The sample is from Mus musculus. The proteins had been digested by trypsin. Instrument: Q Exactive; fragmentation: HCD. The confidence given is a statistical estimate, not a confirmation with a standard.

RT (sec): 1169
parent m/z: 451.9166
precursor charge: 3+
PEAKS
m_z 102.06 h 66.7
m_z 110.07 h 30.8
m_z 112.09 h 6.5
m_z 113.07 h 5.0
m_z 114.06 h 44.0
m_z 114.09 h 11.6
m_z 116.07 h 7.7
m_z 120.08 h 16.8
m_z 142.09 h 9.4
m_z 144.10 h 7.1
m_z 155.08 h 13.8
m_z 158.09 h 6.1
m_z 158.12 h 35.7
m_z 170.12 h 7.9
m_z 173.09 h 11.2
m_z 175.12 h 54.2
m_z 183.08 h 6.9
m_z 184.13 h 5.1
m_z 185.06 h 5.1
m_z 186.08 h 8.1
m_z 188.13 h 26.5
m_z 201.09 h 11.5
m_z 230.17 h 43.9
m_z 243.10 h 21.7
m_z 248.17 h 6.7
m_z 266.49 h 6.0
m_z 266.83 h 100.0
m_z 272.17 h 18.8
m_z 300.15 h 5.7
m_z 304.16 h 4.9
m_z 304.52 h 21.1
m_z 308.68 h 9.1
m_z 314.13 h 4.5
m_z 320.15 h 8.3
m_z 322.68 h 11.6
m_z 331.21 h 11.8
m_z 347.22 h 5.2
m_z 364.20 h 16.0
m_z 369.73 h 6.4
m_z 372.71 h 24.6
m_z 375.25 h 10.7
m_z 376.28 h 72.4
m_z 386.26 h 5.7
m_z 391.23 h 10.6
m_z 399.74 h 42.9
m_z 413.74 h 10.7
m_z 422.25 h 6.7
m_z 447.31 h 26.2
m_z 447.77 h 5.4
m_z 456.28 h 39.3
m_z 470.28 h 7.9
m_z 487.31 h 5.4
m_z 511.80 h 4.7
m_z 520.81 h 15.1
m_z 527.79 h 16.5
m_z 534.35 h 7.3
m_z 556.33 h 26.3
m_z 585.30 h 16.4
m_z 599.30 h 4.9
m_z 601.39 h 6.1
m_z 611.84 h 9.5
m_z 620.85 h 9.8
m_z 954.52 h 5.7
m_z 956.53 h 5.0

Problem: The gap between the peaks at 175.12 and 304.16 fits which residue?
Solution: The gap comes to 129.04. The residue that fits is glutamate (E), residue mass 129.04.

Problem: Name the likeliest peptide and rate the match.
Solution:
  [+42.0106]-AEAELHK[+229.1629]ER [99%]

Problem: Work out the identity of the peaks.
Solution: immonium E at 102.06; y1 at 175.12; b1 at 114.06; cleaved tag at 230.17; y4^2 at 399.74; y5^2 at 456.28; immonium H at 110.07; y7^2 at 556.33; b2 at 243.10; y6^2 at 520.81; y3^2 at 331.21; y4-NH3^2 at 391.23; y8^2 at 620.85; y8-H2O^2 at 611.84; immonium R-NH3 at 112.09; y1-NH3 at 158.09; y5-NH3^2 at 447.77; y2 at 304.16; y6-H2O^2 at 511.80; b3 at 314.13

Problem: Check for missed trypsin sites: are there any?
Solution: The enzyme failed to cut after K7, giving a count of 1.

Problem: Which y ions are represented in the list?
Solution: y1, y2, y3, y4, y5, y6, y7 and y8.

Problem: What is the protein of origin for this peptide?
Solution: PALM2-AKAP2 fusion protein (Pakap, O54931), residues 2 to 10.